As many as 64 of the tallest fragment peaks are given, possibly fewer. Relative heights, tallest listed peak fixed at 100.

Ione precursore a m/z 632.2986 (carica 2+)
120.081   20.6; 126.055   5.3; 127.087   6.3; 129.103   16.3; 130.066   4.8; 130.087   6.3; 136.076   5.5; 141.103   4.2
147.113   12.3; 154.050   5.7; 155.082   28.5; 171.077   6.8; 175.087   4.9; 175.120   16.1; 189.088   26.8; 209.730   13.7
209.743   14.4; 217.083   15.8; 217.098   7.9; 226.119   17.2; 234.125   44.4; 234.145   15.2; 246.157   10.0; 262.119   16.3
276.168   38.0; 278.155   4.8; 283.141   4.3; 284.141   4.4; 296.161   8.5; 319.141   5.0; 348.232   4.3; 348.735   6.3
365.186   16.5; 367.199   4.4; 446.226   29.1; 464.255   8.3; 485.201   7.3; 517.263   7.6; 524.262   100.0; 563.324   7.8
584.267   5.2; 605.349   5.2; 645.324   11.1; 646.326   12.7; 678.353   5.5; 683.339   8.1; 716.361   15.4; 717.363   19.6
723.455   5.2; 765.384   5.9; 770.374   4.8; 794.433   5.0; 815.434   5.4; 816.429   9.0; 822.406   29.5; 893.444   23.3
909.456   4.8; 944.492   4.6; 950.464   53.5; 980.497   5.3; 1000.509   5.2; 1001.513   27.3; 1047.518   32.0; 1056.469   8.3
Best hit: SEPGAGSDVVSMK
Certainty: confident
PTMs: none
Chemical formula: C51H86N14O21S
Share of listed intensity explained: 44%
Source protein: Isovaleryl-CoA dehydrogenase, mitochondrial (Ivd, Q9VSL9)
Location: 162-174
Precursor neutral mass: 1262.583 Da
Termini: one end was not made by the enzyme
Annotated peaks:
* 524.262 = y11++
* 950.464 = y10
* 1047.518 = y11
* 822.406 = y8
* 189.088 = a2
* 893.444 = y9
* 226.119 = int(PGA)
* 365.186 = y3
* 129.103 = y1-H2O
* 217.083 = b2
* 147.113 = y1
* 464.255 = y4
* 563.324 = y5
* 485.201 = int(PGAGSD)
* 130.087 = y1-NH3
* 765.384 = y7
* 678.353 = y6
* 278.155 = y2
* 283.141 = int(PGAG)

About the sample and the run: The sample material stems from Drosophila melanogaster. Proteolytic enzyme: trypsin. Fragmented by HCD.